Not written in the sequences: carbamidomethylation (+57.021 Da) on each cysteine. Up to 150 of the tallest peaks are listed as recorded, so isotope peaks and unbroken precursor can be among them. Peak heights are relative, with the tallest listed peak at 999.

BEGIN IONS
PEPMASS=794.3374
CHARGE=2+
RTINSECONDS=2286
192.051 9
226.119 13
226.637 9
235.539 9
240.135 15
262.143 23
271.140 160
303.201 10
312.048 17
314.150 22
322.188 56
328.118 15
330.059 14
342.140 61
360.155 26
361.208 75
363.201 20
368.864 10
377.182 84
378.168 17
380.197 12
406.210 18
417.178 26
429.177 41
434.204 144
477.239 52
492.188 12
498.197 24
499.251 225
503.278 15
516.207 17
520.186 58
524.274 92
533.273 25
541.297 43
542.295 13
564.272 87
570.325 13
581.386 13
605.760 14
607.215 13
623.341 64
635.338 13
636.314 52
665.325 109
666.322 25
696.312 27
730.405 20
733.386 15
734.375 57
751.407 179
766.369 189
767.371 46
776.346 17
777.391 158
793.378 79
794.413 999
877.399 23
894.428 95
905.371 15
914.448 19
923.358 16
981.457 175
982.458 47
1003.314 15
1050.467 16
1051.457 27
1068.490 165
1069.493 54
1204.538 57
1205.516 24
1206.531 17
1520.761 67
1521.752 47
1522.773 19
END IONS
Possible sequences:
1) [Gln->pyro-Glu]-QTFCSSQTTSNTSR, probability 99%
Modifications: cyclisation to pyroglutamate on the N-terminus
Chemical formula: C62H98N20O27S
Calculated monoisotopic mass: 1586.6631 Da
Mass error: -1.8 ppm
Intensity explained: 29%
Bonds covered: 9 of 13
Species: Homo sapiens
Neutral mass: 1586.660 Da
Order not fixed by the main ion series: Q1-F3, T12-R14
Fragment annotation: b(3)-H2O (342.140) | b(3) (360.155) | y(3) (363.201) | y(4) (477.239) | a(4) (492.188) | b(4) (520.186) | y(5) (564.272) | y(11)-H2O++ (605.760) | b(5) (607.215) | y(6) (665.325) | y(7) (766.369) | y(7) 13C (767.371) | y(8)-NH3 (877.399) | y(8) (894.428) | b(8) (923.358) | y(9) (981.457) | y(9) 13C (982.458) | y(10)-H2O (1050.467) | y(10)-NH3 (1051.457) | y(10) (1068.490) | y(10) 13C (1069.493)

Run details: Sample: Homo sapiens. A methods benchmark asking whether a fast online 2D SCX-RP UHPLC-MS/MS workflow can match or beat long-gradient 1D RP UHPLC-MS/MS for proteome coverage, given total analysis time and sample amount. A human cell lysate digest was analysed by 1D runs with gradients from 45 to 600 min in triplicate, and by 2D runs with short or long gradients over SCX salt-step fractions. The sample: run type: fraction series; material: cell lysate tryptic digest; method: 2D SCX-RP UHPLC-MS/MS, short gradients; fraction: SCX flow-through. The enzyme used for digestion was trypsin. Fragmentation | HCD.